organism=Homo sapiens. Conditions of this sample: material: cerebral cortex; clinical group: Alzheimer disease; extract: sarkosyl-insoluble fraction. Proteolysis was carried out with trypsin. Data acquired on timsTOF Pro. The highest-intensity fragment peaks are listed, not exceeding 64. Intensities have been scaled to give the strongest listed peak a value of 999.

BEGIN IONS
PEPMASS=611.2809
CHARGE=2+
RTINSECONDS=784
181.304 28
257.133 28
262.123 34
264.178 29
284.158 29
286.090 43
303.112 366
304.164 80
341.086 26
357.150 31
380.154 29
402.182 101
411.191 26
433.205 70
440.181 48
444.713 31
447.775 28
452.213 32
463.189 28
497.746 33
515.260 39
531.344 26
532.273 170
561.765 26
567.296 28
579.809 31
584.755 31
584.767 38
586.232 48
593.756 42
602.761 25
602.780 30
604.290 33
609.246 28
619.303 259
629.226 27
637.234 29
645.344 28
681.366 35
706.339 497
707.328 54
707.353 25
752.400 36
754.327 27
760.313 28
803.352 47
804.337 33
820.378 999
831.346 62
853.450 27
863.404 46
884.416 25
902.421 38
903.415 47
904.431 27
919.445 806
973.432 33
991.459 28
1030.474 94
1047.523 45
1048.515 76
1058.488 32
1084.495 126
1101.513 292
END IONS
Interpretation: C[Propionamide]QVNSSVEER
Confidence: confident
Modifications: propionamide on C1
Molecular formula: C47H80N16O20S
Monoisotopic mass: 1220.5456 Da
Precursor mass error: +1.4 ppm
Matched intensity: 66%
Bonds covered: 8 of 9
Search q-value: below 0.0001
Protein match: Anillin (ANLN, Q9NQW6)
Residues: 978-987
Organism: Homo sapiens
Observed mass: 1220.547 Da
Residues whose order the peaks leave open: E9-R10
Peaks accounted for: b2-NH3 at 286.090; b2 at 303.112; y2 at 304.164; b3 at 402.182; y3 at 433.205; y9-H2O^2 at 515.260; y4 at 532.273; b5-NH3 at 586.232; parent-NH3^2 at 602.761; y5 at 619.303; y6 at 706.339; y7-NH3 at 803.352; y7 at 820.378; y8-NH3 at 902.421; y8 at 919.445; y9-NH3 at 1030.474; y9 at 1047.523